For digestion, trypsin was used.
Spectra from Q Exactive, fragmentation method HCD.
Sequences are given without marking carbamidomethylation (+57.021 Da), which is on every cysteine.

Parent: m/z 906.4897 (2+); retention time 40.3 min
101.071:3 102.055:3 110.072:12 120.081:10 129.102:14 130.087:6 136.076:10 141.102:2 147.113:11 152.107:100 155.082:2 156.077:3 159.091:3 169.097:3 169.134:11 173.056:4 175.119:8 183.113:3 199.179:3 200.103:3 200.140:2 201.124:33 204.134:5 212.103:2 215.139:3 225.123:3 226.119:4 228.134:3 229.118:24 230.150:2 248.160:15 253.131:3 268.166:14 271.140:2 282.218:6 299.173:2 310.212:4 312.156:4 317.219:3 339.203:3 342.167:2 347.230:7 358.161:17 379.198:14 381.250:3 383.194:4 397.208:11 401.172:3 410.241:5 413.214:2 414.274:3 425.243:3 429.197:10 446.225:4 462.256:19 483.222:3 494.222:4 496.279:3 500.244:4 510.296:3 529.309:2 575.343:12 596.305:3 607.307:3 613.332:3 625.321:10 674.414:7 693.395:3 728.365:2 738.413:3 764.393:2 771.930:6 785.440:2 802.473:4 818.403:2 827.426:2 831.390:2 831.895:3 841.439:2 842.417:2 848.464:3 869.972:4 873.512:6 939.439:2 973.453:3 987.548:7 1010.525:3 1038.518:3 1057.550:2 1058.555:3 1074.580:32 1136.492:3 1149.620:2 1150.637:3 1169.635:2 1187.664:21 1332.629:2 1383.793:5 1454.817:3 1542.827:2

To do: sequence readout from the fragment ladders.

Precursor m/z = 906.4897, charge = 2+, neutral mass = 1810.965 Da.

y ladder from the C-terminus, baseline water + proton = 19.018:
y1 147.113: +128.095 = K
y2 248.160: +101.047 = T
y3 347.230: +99.070 = V
y4 462.256: +115.026 = D
y5 575.343: +113.087 = L/I
y6 674.414: +99.071 = V
y7 802.473: +128.059 = Q
y8 873.512: +71.039 = A
y9 987.548: +114.036 = N
y10 1074.580: +87.032 = S
y11 1187.664: +113.084 = L/I
y(n) 1383.793: +196.129 = possibly P + V (order not shown)
y(n) 1454.817: +71.024 = A
Gap from the last y ion to MH+: 357.16 = an unread stretch

b series (read from the N-terminus; start 1.007, a proton):
b2 229.118: +228.111 = possibly D + L/I, or E + V, or M + P (order not shown)
b3 358.161: +129.043 = E
b4 429.197: +71.036 = A
b(n) 625.321: +196.124 = possibly P + V (order not shown)
b(n) 1010.525: +385.204 = an unread stretch

Sequence with mass gaps: [228.111 Da]EA[196.124 Da]LSNAQVLDVTK. L = Leu or Ile.

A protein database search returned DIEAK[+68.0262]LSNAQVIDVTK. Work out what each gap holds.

The gap of 228.111 is DI, calculated 228.111.
The gap of 196.124 is K[+68.0262], calculated 196.121.
The whole peptide comes to 1810.968 Da, against 1810.965 measured.

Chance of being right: 99%
Peak identities: 101.071 is immonium Q, 102.055 is immonium E, 129.102 is y1-H2O, 130.087 is y1-NH3, 147.113 is y1, 200.103 is int AQ, 200.140 is int QV-CO, 201.124 is a2, 228.134 is int QV, 229.118 is b2, 230.150 is y2-H2O, 248.160 is y2, 268.166 is int AK[+68.0262], 282.218 is int K[+68.0262]L-CO, 299.173 is int AQV, 310.212 is int K[+68.0262]L, 347.230 is y3, 358.161 is b3, 379.198 is int EAK[+68.0262]-H2O, 381.250 is int AK[+68.0262]L, 397.208 is int EAK[+68.0262], 413.214 is int NAQV, 429.197 is b4, 462.256 is y4, 510.296 is int IEAK[+68.0262], 575.343 is y5, 607.307 is b5-H2O, 625.321 is b5, 674.414 is y6, 785.440 is y7-NH3, 802.473 is y7, 873.512 is y8, 987.548 is y9, 1010.525 is b9, 1057.550 is y10-NH3, 1074.580 is y10, 1187.664 is y11, 1383.793 is y12, 1454.817 is y13